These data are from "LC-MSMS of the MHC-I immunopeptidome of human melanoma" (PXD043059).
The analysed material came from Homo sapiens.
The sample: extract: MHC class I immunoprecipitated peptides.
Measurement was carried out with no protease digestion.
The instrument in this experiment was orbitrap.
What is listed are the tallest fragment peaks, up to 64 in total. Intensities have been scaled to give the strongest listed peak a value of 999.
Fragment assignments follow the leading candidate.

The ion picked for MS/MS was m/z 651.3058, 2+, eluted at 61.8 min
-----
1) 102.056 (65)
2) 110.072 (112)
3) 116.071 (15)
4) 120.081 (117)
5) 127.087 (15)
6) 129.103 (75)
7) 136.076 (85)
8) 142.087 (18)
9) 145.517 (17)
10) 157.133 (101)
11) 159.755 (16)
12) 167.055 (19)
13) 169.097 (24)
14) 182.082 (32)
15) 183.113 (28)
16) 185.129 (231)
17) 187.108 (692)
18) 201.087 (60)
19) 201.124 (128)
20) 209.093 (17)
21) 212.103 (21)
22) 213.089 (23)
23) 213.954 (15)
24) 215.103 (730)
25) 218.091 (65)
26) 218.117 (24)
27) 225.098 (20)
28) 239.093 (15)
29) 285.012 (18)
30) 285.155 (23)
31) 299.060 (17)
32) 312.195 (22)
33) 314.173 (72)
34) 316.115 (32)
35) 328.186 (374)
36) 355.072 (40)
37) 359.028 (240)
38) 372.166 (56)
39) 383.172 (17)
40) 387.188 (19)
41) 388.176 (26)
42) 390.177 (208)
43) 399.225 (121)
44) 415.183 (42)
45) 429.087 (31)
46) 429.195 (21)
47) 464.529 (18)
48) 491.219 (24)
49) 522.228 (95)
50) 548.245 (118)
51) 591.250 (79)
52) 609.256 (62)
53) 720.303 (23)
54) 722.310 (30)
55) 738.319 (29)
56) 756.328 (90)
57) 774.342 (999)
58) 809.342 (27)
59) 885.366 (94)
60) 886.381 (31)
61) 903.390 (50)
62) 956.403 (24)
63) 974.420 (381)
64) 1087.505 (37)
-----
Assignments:
- 390.177: y3
- 491.219: y4
- 548.245: y5
- 774.342: y7
- 903.390: y8
- 974.420: y9
- 1087.505: y10
- 215.103: b2
- 328.186: b3
- 399.225: b4
- 372.166: y3-H2O
- 756.328: y7-H2O
- 885.366: y8-H2O
- 956.403: y9-H2O
- 187.108: a2
- 157.133: int. IA-CO
- 185.129: int. IA
- 201.087: int. AE
- 225.098: int. HS
- 314.173: int. IAE
- 522.228: int. PEGTH
- 102.056: imm E
- 110.072: imm H
- 120.081: imm F
Candidate: DVIAEPEGTHSF
Match probability: 0.99
Modifications: none
Molecular formula: C57H84N14O21
Theoretical neutral mass: 1300.5935 Da
Share of listed intensity explained: 76%
Cleavages seen: 7 of 11
From protein: Caveolin-1 (CAV1, Q03135)
Residues: 70-81
Taxon: Homo sapiens